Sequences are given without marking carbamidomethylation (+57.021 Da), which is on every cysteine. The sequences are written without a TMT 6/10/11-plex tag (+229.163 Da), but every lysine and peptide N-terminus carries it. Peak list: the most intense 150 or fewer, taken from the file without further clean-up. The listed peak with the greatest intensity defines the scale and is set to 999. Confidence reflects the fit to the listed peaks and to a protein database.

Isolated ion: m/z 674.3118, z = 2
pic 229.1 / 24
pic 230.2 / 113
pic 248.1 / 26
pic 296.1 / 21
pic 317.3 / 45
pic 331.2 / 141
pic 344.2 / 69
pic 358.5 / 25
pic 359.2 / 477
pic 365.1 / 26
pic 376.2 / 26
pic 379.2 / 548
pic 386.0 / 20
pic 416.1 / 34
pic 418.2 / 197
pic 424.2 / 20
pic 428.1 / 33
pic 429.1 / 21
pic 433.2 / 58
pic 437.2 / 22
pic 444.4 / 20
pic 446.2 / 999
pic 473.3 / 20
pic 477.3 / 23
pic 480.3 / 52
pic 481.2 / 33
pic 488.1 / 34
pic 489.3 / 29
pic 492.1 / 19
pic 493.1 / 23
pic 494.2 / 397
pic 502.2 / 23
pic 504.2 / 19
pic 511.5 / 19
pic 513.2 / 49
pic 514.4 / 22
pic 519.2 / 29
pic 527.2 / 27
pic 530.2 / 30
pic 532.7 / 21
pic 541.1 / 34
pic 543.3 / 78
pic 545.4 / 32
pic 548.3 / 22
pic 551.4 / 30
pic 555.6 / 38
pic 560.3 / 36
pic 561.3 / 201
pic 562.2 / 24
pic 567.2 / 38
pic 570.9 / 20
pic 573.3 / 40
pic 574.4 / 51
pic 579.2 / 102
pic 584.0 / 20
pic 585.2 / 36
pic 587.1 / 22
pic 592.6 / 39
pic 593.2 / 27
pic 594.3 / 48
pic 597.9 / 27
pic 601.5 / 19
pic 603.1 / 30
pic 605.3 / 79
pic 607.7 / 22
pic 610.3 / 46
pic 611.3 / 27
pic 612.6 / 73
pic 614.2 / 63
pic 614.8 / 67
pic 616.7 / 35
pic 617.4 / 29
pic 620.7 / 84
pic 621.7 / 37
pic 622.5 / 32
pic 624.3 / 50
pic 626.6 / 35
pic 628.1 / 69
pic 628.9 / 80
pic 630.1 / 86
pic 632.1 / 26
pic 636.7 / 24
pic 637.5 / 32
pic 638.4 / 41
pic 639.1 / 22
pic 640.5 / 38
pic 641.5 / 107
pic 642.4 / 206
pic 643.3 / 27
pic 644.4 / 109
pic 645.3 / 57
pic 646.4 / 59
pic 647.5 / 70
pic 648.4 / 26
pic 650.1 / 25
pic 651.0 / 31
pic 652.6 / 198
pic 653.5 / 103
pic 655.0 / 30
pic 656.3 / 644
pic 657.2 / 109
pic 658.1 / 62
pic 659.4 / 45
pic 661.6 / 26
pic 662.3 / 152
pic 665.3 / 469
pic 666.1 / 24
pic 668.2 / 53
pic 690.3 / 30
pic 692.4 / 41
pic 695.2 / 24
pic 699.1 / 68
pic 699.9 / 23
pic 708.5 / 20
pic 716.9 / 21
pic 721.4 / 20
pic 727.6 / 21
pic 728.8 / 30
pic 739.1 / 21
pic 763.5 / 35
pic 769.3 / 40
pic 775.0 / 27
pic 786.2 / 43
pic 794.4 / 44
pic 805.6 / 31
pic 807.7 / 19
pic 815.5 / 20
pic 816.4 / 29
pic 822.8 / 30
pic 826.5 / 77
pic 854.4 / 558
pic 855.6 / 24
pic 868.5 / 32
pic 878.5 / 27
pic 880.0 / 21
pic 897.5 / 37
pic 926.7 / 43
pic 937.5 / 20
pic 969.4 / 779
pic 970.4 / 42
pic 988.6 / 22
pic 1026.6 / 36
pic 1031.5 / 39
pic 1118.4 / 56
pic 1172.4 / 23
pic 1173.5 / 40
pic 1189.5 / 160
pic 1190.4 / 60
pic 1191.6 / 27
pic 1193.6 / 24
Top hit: SYVCDDGFR
Chance of being right: 98%
Modified residues: only the fixed ones
Molecular formula: C55[13C]4H87N14[15N]O19S
Calculated monoisotopic mass: 1346.6128 Da
Error: -2.8 ppm
Bonds covered: 6 of 8
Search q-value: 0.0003
Precursor neutral mass: 1346.609 Da
Specificity: one end was not made by the enzyme
Order not fixed by the main ion series: C4-D5, G7-F8
Ion assignments: 379.2 [y3], 480.3 [b2], 494.2 [y4], 551.4 [a3], 561.3 [b3-H2O], 562.2 [b3-H2O M+1], 579.2 [b3], 665.3 [prec-H2O++], 769.3 [y6], 854.4 [b5], 855.6 [b5 M+1], 969.4 [b6], 970.4 [b6 M+1], 1031.5 [y8], 1173.5 [b8]

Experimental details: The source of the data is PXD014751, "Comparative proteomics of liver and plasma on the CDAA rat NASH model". The material is from Rattus norvegicus. The peptides come from proteins digested with trypsin. Run on Orbitrap Fusion Lumos, fragmented with CID. MS2 resolution: low (0.5 m/z tolerance).